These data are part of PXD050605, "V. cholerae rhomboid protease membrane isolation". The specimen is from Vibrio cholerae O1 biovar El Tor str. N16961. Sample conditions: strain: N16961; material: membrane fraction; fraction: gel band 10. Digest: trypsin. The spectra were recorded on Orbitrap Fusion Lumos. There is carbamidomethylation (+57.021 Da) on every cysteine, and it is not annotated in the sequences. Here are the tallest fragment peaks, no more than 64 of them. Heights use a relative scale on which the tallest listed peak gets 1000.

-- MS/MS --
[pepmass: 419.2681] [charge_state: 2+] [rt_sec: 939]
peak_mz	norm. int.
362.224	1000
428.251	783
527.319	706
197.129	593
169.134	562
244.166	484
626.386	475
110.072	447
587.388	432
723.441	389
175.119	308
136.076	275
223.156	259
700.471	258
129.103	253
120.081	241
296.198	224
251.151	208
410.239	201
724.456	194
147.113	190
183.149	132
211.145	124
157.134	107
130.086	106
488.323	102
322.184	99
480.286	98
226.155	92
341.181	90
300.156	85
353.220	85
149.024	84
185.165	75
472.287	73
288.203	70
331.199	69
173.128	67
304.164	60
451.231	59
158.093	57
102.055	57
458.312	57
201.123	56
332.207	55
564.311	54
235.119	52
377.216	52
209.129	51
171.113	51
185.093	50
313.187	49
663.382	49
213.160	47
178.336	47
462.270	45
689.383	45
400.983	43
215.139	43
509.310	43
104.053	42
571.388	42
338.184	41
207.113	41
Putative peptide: IPVVPSPK as its M+1 isotope
Confidence: good, 90%
Could also be: HLVILSR - speculative, 5%
Mods: none
Chemical formula: C40H69N9O10
Calculated mass: 835.5167 Da
Matched intensity: 60%
Measured neutral mass: 836.522 Da (M+1 peak)
Order taken from the database: none
Fragment annotation (first sequence): 129.103 is y1-H2O, 130.086 is y1-NH3, 147.113 is y1, 169.134 is internal PV-CO, 183.149 is a2, 185.093 is internal PS, 197.129 is internal PV, 211.145 is b2, 226.155 is y2-H2O, 244.166 is y2, 296.198 is internal PVV, 313.187 is y3-H2O, 331.199 is y3, 353.220 is y7-H2O++, 362.224 is y7++, 410.239 is y4-H2O, 428.251 is y4, 480.286 is internal PVVPS, 488.323 is b5-H2O, 509.310 is y5-H2O, 527.319 is y5, 626.386 is y6, 723.441 is y7